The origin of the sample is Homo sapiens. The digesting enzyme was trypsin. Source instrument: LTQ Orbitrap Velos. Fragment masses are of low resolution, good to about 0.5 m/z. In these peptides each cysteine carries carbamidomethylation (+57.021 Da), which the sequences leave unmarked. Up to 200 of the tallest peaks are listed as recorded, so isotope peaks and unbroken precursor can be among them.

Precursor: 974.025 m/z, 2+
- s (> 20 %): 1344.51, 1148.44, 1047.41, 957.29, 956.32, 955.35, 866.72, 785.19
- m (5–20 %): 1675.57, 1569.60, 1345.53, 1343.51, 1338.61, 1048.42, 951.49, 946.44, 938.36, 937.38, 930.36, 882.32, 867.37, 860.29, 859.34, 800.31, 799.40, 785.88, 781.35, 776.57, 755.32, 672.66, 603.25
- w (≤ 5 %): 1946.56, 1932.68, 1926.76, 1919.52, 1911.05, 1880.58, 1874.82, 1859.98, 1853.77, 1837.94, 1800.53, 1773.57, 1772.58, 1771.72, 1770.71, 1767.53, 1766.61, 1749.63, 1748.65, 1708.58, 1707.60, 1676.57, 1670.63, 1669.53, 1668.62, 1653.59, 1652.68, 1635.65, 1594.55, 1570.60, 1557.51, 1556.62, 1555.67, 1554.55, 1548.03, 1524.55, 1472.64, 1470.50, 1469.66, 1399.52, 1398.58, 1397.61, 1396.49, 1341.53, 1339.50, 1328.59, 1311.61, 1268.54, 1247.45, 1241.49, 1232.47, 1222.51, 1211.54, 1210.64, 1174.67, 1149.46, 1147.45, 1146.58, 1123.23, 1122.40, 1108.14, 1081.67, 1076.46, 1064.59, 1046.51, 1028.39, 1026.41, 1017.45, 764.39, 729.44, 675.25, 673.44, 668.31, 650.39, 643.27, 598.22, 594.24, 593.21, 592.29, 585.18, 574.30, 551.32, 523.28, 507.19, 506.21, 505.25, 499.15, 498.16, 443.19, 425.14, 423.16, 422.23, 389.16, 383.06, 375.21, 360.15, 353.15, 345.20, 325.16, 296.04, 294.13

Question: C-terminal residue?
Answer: Arginine, written R.

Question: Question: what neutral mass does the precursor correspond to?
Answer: It is 1946.035 Da, since (m/z − 1.00728) × 2 gives that value.

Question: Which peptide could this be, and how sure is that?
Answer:
* LTYPQPVTPWNVQELR[Label:13C(6)] (99%)

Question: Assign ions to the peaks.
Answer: 551.32 [y4] | 585.18 [b5-H2O] | 603.25 [b5] | 650.39 [y5] | 672.66 [y11++] | 764.39 [y6] | 781.35 [b7-H2O] | 785.19 [y13++] | 799.40 [b7] | 800.31 [b7 13C] | 866.72 [y14++] | 882.32 [b8-H2O] | 1047.41 [y8] | 1048.42 [y8 13C] | 1148.44 [y9] | 1149.46 [y9 13C] | 1247.45 [y10] | 1344.51 [y11] | 1345.53 [y11 13C] | 1396.49 [b12] | 1397.61 [b12 13C] | 1472.64 [y12] | 1569.60 [y13] | 1570.60 [y13 13C]

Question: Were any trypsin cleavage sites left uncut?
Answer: None present.

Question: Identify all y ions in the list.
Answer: y4, y5, y6, y8, y9, y10, y11, y12, y13 and y14.

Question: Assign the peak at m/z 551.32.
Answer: At m/z 551.32: y4, corresponding to the last 4 residues (QELR), charge 1+.